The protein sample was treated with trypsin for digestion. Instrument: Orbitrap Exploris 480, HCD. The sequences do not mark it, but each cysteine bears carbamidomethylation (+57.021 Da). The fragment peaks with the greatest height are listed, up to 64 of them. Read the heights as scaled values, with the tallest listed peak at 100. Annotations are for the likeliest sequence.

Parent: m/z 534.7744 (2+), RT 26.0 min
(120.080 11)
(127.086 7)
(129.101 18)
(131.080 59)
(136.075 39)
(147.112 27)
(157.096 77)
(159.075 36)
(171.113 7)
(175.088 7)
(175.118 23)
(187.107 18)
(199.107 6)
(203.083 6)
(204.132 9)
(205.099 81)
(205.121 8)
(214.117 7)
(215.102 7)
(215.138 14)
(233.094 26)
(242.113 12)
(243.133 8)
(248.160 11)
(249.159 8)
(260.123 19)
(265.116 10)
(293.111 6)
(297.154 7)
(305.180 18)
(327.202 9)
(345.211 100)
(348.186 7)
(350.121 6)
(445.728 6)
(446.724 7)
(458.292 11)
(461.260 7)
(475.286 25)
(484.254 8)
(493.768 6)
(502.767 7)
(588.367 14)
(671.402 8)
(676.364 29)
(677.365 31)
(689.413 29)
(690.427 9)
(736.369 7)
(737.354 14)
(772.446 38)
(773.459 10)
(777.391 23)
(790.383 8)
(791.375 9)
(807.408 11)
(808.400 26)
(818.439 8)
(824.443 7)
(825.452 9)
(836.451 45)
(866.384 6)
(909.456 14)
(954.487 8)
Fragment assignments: 147.112 (y1 +K) | 204.132 (y2 +G) | 305.180 (y3 +T) | 475.286 (y5 +GL) | 588.367 (y6 +L) | 689.413 (y7 +T) | 345.211 (y7 2+) | 836.451 (y8 +M[Oxidation]) | 484.254 (y9 2+ +M) | 233.094 (b2 +TM) | 129.101 (y1-H2O) | 187.107 (y2-NH3) | 671.402 (y7-H2O) | 818.439 (y8-H2O) | 205.099 (a2)
Suggested sequence: TMM[Oxidation]TLGLTGK, 0.99
Mass error: -1.2 ppm
Matched intensity: 38%
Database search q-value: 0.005
Measured neutral mass: 1067.534 Da
Likely also present: SATMSMIPTK [z=2] - 159.075 (b2) | 248.160 (y2) | 260.123 (b3) | 458.292 (y4) | 676.364 (y6) | 807.408 (y7)